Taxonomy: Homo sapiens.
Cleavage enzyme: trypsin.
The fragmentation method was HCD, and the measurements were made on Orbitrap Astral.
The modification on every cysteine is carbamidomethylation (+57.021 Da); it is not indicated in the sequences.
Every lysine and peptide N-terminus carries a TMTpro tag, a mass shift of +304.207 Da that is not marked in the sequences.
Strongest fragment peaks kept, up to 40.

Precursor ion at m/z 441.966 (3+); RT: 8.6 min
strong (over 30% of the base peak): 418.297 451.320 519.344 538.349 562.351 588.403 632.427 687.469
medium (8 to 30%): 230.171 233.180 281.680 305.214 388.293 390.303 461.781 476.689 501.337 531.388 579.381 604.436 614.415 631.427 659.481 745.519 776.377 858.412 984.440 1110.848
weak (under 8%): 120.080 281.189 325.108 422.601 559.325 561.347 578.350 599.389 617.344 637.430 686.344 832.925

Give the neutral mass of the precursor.
1322.876 Da, which is the difference m/z − 1.00728 multiplied by 3.

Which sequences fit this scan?
- LLGVVSK, 99%

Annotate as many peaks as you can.
451.320: y(1)
538.349: y(2)
588.403: b(3)
418.297: b(1)
687.469: b(4)
305.214: whole tag
390.303: a(1)
531.388: b(2)
637.430: y(3)

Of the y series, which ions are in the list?
y1, y2 and y3.

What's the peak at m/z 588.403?
The signal at m/z 588.403 corresponds to b(3), namely the first 3 residues (LLG), charge 1+.